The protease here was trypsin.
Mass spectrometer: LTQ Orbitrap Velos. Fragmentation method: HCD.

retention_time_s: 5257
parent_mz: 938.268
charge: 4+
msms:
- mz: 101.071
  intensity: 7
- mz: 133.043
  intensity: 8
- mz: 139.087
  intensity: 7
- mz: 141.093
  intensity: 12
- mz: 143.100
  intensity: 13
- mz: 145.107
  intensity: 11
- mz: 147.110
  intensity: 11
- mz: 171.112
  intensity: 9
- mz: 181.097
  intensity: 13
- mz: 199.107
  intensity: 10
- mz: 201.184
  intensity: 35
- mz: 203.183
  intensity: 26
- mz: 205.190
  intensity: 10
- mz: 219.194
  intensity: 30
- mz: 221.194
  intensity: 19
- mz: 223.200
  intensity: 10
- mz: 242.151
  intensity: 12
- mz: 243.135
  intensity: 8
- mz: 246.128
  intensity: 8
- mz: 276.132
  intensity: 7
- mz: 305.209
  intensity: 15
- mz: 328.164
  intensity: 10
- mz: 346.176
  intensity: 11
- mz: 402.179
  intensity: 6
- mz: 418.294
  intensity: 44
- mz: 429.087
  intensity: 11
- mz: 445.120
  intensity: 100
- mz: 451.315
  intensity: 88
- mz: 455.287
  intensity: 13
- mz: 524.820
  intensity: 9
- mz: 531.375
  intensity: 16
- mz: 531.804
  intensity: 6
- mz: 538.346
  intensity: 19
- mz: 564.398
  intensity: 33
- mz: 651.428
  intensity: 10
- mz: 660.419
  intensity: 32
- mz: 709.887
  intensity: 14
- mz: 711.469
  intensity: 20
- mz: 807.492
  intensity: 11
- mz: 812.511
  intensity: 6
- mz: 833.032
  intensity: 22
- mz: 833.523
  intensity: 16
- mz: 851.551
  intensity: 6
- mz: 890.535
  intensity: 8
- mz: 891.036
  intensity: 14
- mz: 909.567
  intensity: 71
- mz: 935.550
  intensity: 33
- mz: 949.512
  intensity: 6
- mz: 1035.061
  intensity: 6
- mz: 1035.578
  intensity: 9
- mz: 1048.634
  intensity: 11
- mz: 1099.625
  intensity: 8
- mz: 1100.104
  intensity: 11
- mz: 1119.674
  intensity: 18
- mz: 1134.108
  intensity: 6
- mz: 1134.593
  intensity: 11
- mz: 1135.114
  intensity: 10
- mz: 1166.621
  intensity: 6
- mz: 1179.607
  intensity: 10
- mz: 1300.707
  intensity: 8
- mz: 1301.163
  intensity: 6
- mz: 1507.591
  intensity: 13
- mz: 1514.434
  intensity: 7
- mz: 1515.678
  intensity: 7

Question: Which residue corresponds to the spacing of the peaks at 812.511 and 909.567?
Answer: Spacing 97.056 -> proline (P), residue mass 97.053.

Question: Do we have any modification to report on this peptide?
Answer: Yes, it bears an iTRAQ 8-plex tag on the N-terminus, an iTRAQ 8-plex tag on K9, carbamidomethylation on C11, carbamidomethylation on C14 and an iTRAQ 8-plex tag on K23.

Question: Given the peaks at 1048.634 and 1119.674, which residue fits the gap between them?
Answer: The match is alanine (A): gap 71.040, residue mass 71.037.

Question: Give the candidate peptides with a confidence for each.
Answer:
- [+304.2054]-LLEFQLALK[+304.2054]DC[+57.0215]EEC[+57.0215]IQLEPTFIK[+304.2054] (99%)

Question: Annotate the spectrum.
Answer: y1 at 451.315, y5 at 909.567, b1 at 418.294, b5 at 935.550, y2 at 564.398, b3 at 660.419, b9 2+ at 833.032, y3 at 711.469, b7 at 1119.674, b9 2+ isotope at 833.523, b2 at 531.375, whole tag at 305.209, b10 2+ isotope at 891.036, PT-H2O internal at 181.097, y5 2+ at 455.287, QL internal at 242.151, b4 at 807.492, PTF internal at 346.176, b6 at 1048.634, PT internal at 199.107, b14 2+ at 1179.607, PTF-H2O internal at 328.164, PT-CO internal at 171.112, b12 2+ isotope at 1035.578, b10 2+ at 890.535, LE internal at 243.135, b13 2+ at 1099.625, immonium C(cam) at 133.043, immonium Q at 101.071, FQ internal at 276.132, y4 at 812.511, b12 2+ at 1035.061, C[+57.0215]IQ internal at 402.179

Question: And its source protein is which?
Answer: Stress-induced-phosphoprotein 1 (Stip1, O35814, Rattus norvegicus), residues 407 to 429.

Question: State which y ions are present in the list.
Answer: y1, y2, y3, y4 and y5.